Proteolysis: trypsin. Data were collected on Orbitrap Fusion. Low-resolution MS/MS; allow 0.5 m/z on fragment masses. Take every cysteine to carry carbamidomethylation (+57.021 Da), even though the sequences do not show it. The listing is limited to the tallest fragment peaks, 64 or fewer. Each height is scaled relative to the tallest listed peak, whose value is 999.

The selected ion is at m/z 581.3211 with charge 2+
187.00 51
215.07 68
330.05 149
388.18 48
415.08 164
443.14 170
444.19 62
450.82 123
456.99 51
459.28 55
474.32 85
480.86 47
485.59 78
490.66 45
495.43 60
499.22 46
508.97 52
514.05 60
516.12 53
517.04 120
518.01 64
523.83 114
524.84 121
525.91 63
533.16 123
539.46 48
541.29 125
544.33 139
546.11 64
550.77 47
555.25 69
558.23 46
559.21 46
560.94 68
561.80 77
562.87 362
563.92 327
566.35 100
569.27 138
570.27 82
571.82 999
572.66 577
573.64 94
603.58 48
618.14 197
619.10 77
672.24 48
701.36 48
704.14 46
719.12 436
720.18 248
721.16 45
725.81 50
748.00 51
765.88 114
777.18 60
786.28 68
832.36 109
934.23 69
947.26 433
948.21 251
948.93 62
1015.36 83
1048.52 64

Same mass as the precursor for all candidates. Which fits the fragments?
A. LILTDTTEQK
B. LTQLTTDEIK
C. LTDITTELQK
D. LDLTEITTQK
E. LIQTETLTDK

Option C, LTDITTELQK. The b and y ion matches total 4 for A, 6 for B, 14 for C, 7 for D and 3 for E.

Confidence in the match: confident, 99%
Identified fragments: 187.00 [a_2]; 215.07 [b_2]; 330.05 [b_3]; 388.18 [y_3]; 415.08 [a_4]; 443.14 [b_4]; 444.19 [b_4 iso1]; 474.32 [y_8²⁺]; 499.22 [y_4-H2O]; 517.04 [y_4]; 524.84 [y_9²⁺]; 544.33 [b_5]; 571.82 [parent-H2O²⁺]; 618.14 [y_5]; 619.10 [y_5 iso1]; 701.36 [y_6-H2O]; 719.12 [y_6]; 720.18 [y_6 iso1]; 832.36 [y_7]; 947.26 [y_8]; 948.21 [y_8 iso1]; 1015.36 [b_9]; 1048.52 [y_9]